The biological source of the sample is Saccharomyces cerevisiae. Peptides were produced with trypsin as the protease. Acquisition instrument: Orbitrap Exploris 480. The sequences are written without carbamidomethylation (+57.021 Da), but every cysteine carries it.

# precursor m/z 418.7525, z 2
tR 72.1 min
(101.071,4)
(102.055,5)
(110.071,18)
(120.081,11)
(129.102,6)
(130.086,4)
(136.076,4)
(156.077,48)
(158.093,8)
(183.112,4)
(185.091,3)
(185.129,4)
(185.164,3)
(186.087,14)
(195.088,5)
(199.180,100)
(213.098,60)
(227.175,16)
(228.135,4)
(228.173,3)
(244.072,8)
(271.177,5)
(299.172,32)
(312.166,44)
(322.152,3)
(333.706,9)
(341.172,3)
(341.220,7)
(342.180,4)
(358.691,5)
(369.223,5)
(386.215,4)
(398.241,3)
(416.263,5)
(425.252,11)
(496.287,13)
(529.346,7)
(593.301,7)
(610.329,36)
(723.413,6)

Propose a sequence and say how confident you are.
- LINAIVGH [99%]

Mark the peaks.
y1 at 156.077, y2 at 213.098, y3 at 312.166, y4 at 425.252, y5 at 496.287, y6 at 610.329, y7 at 723.413, b2 at 227.175, b3 at 341.220, y2-H2O at 195.088, y6-NH3 at 593.301, a2 at 199.180, internal NA-CO at 158.093, internal AI at 185.129, internal NA at 186.087, internal IN at 228.135, internal INA at 299.172, internal NAIV at 398.241, immonium H at 110.071

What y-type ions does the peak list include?
y1, y2, y3, y4, y5, y6 and y7.

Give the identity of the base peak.
Identity of m/z 199.180: a2 - the first 2 residues (LI), charge 1+, minus CO.

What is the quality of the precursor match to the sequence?
Theoretical m/z = 418.7531, thus error = -1.4 ppm.

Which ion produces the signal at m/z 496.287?
Peak m/z 496.287 -> y5: the last 5 residues (AIVGH), charge 1+.